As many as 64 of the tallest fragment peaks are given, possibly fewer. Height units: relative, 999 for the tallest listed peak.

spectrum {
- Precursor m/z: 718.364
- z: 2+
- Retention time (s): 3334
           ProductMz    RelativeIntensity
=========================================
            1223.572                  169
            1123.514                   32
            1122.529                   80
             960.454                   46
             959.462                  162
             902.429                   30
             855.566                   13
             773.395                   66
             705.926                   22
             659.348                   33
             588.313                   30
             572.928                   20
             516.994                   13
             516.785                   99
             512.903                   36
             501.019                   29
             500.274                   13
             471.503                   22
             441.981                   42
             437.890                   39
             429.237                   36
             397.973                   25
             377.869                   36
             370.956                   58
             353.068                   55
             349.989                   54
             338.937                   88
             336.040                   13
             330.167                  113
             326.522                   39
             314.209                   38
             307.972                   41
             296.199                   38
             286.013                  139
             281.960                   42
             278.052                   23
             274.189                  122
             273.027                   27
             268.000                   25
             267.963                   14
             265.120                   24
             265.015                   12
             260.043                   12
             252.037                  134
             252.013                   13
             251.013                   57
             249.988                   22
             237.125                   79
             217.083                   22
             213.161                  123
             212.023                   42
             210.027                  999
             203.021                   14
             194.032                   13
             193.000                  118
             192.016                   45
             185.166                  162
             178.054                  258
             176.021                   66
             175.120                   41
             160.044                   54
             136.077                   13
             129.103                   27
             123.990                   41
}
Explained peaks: y1 +R (175.12), y2 +V (274.19), y5 +QAD (588.31), y6 +A (659.35), y7 +N (773.40), y9 +GE (959.46), y10 +Y (1122.53), y11 +T (1223.57), b2 +VI (213.16), b3 +T (314.21), b3-H2O (296.20), a2 (185.17), imm. Y (136.08)
Rank 1: VITYGENAQADVR
Match confidence: 0.99
Modified residues: none | Theoretical neutral mass: 1434.7103 Da | Share of listed intensity explained: 24% | Backbone bonds with an ion: 8 of 12 | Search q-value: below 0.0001 | Residues the ladder does not order: V1-I2, G5-E6, Q9-D11

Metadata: enzyme=trypsin. Measurements were performed with Q Exactive as the instrument.